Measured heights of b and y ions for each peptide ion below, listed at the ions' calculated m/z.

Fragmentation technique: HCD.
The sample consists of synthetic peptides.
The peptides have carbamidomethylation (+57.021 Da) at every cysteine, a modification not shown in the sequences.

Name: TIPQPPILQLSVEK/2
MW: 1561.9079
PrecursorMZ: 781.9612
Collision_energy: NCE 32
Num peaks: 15
147.113 5 y1
215.139 3 b2
276.155 3 y2
375.224 1 y3
462.256 3 y4
513.813 6 y9(2+)
562.340 100 y10(2+)
575.340 2 y5
674.895 5 y12(2+)
703.398 3 y6
816.483 4 y7
929.567 1 y8
1026.619 11 y9
1123.672 97 y10
1348.783 7 y12

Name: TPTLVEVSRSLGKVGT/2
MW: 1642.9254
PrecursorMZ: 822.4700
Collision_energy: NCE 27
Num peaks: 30
120.066 2 y1
199.108 13 b2
276.155 3 y3
300.155 13 b3
404.250 8 y4
413.239 24 b4
461.272 19 y5
512.308 19 b5
566.820 2 y11(2+)
620.848 3 b12(2+)
641.350 11 b6
672.896 7 y13(2+)
684.896 75 b13(2+)
723.420 16 y14(2+)
734.430 100 b14(2+)
740.419 8 b7
762.941 38 b15(2+)
771.946 21 y15(2+)
817.489 5 y8
904.521 17 y9
983.552 6 b9
1003.589 16 y10
1070.584 6 b10
1132.632 36 y11
1183.668 19 b11
1231.700 27 y12
1240.690 10 b12
1344.785 8 y13
1368.785 6 b13
1445.832 8 y14

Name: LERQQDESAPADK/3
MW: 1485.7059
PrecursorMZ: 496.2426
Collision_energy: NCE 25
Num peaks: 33
147.113 7 y1
215.618 17 y4(2+)
243.134 19 b2
251.137 5 y5(2+)
262.140 8 y2
264.150 4 b4(2+)
294.653 3 y6(2+)
328.180 14 b5(2+)
333.177 5 y3
359.174 2 y7(2+)
385.693 57 b6(2+)
399.235 5 b3
416.688 2 y8(2+)
430.230 97 y4
450.215 29 b7(2+)
480.717 2 y9(2+)
493.731 18 b8(2+)
501.267 31 y5
527.294 12 b4
529.249 7 b9(2+)
544.746 1 y10(2+)
577.775 1 b10(2+)
588.299 100 y6
622.797 75 y11(2+)
655.352 13 b5
687.318 75 y12(2+)
717.341 34 y7
770.379 18 b6
832.368 26 y8
899.422 7 b7
960.427 1 y9
986.454 5 b8
1057.491 11 b9

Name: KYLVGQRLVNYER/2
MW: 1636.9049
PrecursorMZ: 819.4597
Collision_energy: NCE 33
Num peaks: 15
175.119 100 y1
292.166 12 b2
304.162 6 y2
405.250 11 b3
467.225 5 y3
504.318 10 b4
539.294 5 y8(2+)
581.268 11 y4
617.339 8 y10(2+)
673.881 9 y11(2+)
680.336 7 y5
755.412 39 y12(2+)
793.420 16 y6
1057.652 7 b9
1463.801 16 b12

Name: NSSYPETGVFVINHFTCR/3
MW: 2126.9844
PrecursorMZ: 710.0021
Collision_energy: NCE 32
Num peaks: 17
175.119 17 y1
202.082 63 b2
289.114 8 b3
436.197 16 y3
583.266 17 y4
597.298 17 y9(2+)
720.325 15 y5
725.867 31 y12(2+)
790.388 19 y13(2+)
834.368 35 y6
838.914 100 y14(2+)
920.446 24 y15(2+)
947.452 33 y7
963.962 6 y16(2+)
1046.520 22 y8
1193.588 41 y9
1349.678 6 y11

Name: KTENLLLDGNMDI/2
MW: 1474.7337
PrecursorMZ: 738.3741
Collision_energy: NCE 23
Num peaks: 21
132.102 22 y1
247.129 48 y2
359.193 4 b3
378.169 15 y3
473.235 69 b4
492.772 15 b9(2+)
549.793 25 b10(2+)
586.320 24 b5
615.313 28 b11(2+)
672.827 100 b12(2+)
699.404 45 b6
777.345 24 y7
812.488 49 b7
890.429 11 y8
927.515 25 b8
984.536 7 b9
1098.579 29 b10
1117.556 5 y10
1229.620 20 b11
1246.598 7 y11
1344.646 9 b12

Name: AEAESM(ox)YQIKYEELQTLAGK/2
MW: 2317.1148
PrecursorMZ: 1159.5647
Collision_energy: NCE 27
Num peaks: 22
201.087 19 b2
204.134 46 y2
275.171 85 y3
388.255 50 y4
489.303 51 y5
617.362 32 y6
730.446 31 y7
798.297 29 b7
859.488 32 y8
926.356 28 b8
959.485 23 y16(2+)
965.941 24 b16(2+)
1024.006 20 y17(2+)
1039.440 48 b9
1058.001 20 b18(2+)
1059.525 42 y18(2+)
1151.594 84 y10
1279.689 100 y11
1392.773 36 y12
1520.832 25 y13
1588.684 18 b13
1701.768 28 b14

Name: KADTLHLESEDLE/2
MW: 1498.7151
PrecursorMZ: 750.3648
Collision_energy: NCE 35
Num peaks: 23
148.060 57 y1
200.139 11 b2
261.145 40 y2
315.166 18 b3
333.682 22 b6(2+)
376.171 2 y3
390.224 10 b7(2+)
416.214 5 b4
454.745 35 b8(2+)
498.261 20 b9(2+)
529.298 18 b5
562.783 19 b10(2+)
592.246 2 y5
620.296 100 b11(2+)
666.357 57 b6
676.838 5 b12(2+)
779.441 34 b7
908.484 24 b8
971.432 6 y8
995.516 7 b9
1124.558 8 b10
1239.585 44 b11
1352.669 3 b12

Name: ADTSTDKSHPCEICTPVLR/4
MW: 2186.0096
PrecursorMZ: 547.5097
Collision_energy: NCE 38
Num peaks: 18
175.119 22 y1
187.071 11 b2
242.666 21 y4(2+)
288.119 4 b3
288.203 17 y2
387.271 21 y3
472.209 7 b9(2+)
484.324 100 y4
520.736 1 b10(2+)
571.280 1 y14(3+)
585.372 11 y5
600.751 7 b11(2+)
665.272 21 b12(2+)
721.814 6 b13(2+)
745.403 4 y6
806.353 3 b8
943.412 13 b9
1329.538 2 b12

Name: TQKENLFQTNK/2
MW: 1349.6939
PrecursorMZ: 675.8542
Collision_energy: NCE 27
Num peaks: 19
147.113 24 y1
230.114 61 b2
261.156 17 y2
358.208 10 b3
362.203 31 y3
487.251 14 b4
490.262 14 y4
561.301 100 y9(2+)
625.330 16 y10(2+)
637.330 36 y5
714.378 18 b6
750.414 16 y6
861.446 12 b7
864.457 28 y7
989.505 8 b8
993.500 64 y8
1090.553 8 b9
1121.595 82 y9
1204.596 8 b10

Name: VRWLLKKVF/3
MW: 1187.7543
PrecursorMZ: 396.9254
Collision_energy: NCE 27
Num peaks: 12
166.086 100 y1
197.128 5 y3(2+)
256.177 7 b2
317.718 8 y5(2+)
393.250 16 y3
442.256 14 b3
462.811 28 b7(2+)
512.345 24 b8(2+)
521.345 68 y4
555.340 35 b4
668.424 8 b5
796.519 16 b6

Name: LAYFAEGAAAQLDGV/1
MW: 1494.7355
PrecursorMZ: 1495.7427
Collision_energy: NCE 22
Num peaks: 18
531.277 5 y5
566.297 5 b5
673.352 17 y7
695.340 9 b6
744.389 13 y8
752.361 12 b7
801.410 47 y9
823.398 58 b8
894.436 97 b9
930.453 24 y10
965.473 93 b10
1001.490 23 y11
1093.531 98 b11
1148.558 16 y12
1206.615 100 b12
1311.622 13 y13
1321.642 56 b13
1378.664 16 b14

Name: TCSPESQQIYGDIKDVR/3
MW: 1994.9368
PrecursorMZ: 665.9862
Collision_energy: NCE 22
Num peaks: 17
175.119 5 y1
262.086 46 b2
274.187 14 y2
349.118 20 b3
401.725 2 y7(2+)
483.256 3 y8(2+)
539.798 1 y9(2+)
603.828 2 y10(2+)
667.857 1 y11(2+)
711.373 7 y12(2+)
775.894 5 y13(2+)
802.442 3 y7
824.420 75 y14(2+)
861.886 7 b15(2+)
867.936 100 y15(2+)
918.362 2 b8
965.505 4 y8

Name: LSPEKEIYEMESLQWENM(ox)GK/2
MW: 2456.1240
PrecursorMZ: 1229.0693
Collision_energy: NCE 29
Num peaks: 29
204.134 8 y2
351.170 26 y3
427.219 6 b4
465.213 62 y4
555.314 12 b5
594.255 34 y5
684.356 77 b6
780.334 64 y6
797.440 69 b7
908.393 35 y7
960.504 29 b8
1015.964 19 y16(2+)
1021.477 29 y8
1089.546 23 b9
1108.509 48 y9
1129.011 100 y18(2+)
1172.527 19 y19(2+)
1220.587 63 b10
1237.552 36 y10
1349.629 29 b11
1368.592 41 y11
1436.661 8 b12
1497.635 39 y12
1549.745 13 b13
1660.698 63 y13
1677.804 13 b14
1773.782 17 y14
1863.883 6 b15
1902.825 12 y15